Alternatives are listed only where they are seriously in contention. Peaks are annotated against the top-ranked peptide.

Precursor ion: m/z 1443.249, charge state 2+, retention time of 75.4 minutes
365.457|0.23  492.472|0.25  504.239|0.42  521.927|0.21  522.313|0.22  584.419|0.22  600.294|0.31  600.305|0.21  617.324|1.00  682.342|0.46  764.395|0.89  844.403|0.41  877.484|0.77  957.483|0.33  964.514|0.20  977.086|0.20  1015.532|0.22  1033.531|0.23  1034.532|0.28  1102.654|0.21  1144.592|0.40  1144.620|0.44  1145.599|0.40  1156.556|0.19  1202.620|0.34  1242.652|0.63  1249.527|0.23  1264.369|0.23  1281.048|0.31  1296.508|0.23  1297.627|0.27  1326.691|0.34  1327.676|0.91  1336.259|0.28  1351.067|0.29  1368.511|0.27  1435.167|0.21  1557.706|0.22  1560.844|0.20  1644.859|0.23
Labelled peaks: 844.403 y6+; 957.483 y7+; 1242.652 y10+; 504.239 b4+; 617.324 b5+; 764.395 b6+; 877.484 b7+; 964.514 b8+; 1326.691 b11+; 1033.531 b9-H2O+; 1034.532 b9-H2O+ 13C
Possible peptides: {"(+57.02)-LGFEIFLSSFQGFLVSVLYC(+57.02)FINK": "40%"}
Neutral mass: 2884.483 Da

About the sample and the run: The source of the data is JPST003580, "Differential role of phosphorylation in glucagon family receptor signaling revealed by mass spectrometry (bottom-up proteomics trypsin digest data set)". The sample was obtained from Homo sapiens. Sample conditions: strain: FreeStyle 293-F; material: cells; treatment: vehicle (DMSO); time: 10 min. Enzymatic digestion was performed using trypsin.